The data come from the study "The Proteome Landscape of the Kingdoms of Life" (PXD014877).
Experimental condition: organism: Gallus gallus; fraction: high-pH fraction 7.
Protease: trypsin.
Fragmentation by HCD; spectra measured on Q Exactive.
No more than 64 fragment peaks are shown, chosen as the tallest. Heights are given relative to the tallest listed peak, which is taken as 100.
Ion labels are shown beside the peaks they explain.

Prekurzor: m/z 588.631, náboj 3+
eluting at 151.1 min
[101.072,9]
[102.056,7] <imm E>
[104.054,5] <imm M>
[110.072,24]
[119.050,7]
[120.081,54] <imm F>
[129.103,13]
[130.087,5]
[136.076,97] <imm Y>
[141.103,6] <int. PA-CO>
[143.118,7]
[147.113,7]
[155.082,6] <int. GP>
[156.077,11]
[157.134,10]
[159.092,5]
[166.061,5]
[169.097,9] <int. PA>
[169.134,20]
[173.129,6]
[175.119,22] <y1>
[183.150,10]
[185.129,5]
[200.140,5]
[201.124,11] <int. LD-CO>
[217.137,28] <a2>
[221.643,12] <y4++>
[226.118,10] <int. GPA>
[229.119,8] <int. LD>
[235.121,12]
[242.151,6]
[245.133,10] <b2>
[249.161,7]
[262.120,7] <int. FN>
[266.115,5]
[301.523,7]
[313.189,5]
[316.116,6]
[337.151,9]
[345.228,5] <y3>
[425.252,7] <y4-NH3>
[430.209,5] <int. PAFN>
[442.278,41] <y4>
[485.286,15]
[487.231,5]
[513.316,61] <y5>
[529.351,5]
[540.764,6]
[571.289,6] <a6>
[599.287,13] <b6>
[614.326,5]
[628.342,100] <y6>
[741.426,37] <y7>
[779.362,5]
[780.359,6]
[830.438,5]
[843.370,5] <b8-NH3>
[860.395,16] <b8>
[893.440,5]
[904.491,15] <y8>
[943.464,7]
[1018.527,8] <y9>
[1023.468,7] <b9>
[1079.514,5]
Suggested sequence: IMEGPAFNYLDAPAVR
Confidence in the match: very high, 99%
Mods: none
Elemental formula: C80H122N20O23S
Backbone bonds with an ion: 10 of 15
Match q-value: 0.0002
Precursor neutral mass: 1762.871 Da